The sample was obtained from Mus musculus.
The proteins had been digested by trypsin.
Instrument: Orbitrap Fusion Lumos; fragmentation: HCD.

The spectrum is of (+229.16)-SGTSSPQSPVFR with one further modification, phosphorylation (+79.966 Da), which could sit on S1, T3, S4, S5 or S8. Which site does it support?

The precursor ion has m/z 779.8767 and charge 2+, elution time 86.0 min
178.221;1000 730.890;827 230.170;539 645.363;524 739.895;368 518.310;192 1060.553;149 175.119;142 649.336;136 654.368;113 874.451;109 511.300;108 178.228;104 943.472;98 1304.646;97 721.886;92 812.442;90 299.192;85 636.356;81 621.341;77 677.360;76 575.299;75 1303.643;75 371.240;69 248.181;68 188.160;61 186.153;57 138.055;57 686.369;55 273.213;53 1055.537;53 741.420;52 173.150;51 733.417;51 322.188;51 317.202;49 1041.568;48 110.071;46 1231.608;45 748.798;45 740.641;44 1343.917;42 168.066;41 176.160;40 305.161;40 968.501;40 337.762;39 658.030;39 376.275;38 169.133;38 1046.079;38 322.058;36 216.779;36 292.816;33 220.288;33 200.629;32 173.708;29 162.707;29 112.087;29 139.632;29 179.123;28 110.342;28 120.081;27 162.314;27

S8, not S5, is consistent with b5 at 649.336 and b7 at 874.451. Putting the modification on S8 matches b5 at 649.336 and b7 at 874.451; putting it on S4 does not. Take b5 at 649.336 and b7 at 874.451: this evidence fits S8 and not T3. The modified site is S8, giving (+229.16)-SGTSSPQS(+79.97)PVFR.

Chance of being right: 99%
Marked peaks: p-H3PO4^2 730.890, intact tag 230.170, y4 518.310, y1 175.119, b5 649.336, b7 874.451, b8-H3PO4 943.472, y7-H3PO4 812.442, a5 621.341, y2 322.188, b1 317.202, y2-NH3 305.161, Imm-R-NH3 112.087, Imm-F 120.081